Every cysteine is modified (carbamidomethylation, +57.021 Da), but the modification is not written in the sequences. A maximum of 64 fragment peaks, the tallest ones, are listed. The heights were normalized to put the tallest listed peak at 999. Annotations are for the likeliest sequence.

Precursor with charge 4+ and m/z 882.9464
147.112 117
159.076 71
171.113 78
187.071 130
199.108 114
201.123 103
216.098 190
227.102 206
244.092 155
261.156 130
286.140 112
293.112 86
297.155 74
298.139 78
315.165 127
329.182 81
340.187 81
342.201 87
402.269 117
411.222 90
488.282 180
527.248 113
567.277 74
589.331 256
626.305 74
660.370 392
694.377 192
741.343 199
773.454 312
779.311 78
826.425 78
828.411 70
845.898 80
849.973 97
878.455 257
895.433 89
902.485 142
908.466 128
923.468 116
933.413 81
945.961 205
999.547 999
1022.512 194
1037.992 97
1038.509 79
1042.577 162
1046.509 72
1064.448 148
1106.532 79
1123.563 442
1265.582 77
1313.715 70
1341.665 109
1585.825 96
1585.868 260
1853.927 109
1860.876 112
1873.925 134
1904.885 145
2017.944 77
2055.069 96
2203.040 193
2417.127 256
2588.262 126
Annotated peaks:
147.112	y1
261.156	y3
488.282	y6
589.331	y7
660.370	y8
773.454	y9
902.485	y10
999.547	y11
1585.825	y17
878.455	y19^2
2588.262	y27
187.071	b2
244.092	b3
828.411	b9
2203.040	b23
2417.127	b25
923.468	b10-H2O
159.076	a2
216.098	a3
171.113	GI internal
199.108	PT internal
201.123	VT internal
227.102	PE internal
286.140	EGV internal
315.165	GISG internal
329.182	TGGL internal
340.187	LPE internal
411.222	PEIA internal
527.248	PGISGD internal
Hits:
  GEGVGIDVTLPTGEVTLPGISGDVDLPEIATGGLGGK with a calcium ion in place of two protons (+37.947 Da); the site is not settled, 0.40
  another sequence or form, 0.60
Observed mass: 3527.756 Da

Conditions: Source organism: Cricetulus griseus. Peptides were generated by digestion with trypsin. The mass spectrometer was Q Exactive HF. These are deconvoluted peaks, so an ion of higher charge, the precursor included, can appear at its 1+ m/z.